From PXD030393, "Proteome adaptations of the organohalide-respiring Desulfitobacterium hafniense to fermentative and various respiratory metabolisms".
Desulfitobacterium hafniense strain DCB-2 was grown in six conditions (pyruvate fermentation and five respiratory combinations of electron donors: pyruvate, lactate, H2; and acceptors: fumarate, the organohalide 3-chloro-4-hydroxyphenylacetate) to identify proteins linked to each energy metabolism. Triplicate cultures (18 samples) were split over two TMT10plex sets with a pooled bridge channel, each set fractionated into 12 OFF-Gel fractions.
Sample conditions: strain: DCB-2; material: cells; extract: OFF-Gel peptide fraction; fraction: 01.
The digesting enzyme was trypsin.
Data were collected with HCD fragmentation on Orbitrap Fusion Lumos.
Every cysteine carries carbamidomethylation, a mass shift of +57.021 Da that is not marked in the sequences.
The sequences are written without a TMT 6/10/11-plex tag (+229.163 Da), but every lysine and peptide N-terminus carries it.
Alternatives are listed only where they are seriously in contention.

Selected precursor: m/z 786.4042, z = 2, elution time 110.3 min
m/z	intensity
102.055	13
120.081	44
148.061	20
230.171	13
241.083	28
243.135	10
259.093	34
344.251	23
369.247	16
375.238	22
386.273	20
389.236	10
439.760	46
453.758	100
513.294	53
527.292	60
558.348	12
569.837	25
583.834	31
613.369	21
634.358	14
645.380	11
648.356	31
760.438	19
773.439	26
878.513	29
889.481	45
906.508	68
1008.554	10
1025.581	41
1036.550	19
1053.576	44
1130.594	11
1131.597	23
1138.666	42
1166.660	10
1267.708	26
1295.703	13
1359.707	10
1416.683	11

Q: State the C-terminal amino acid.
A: It is glutamate (E).

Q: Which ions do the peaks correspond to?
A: [(453.76, "b5++"), (906.51, "b5+"), (527.29, "b6++"), (889.48, "b5-NH3+"), (1053.58, "b6+"), (120.08, "imm(F)"), (1138.67, "a7+"), (1025.58, "a6+"), (259.09, "y2-H2O+"), (583.83, "b7++"), (648.36, "b8++"), (878.51, "a5+"), (1267.71, "a8+"), (613.37, "b3-NH3+"), (386.27, "b1+"), (148.06, "y1+"), (1036.55, "b6-NH3+"), (760.44, "b4-NH3+"), (1295.70, "b8+"), (102.06, "imm(E)"), (230.17, "intact tag"), (1166.66, "b7+"), (243.14, "internal LE")]

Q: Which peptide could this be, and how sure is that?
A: RPFFEFLEEE
ID confidence: near certain, 99%
Not ruled out: -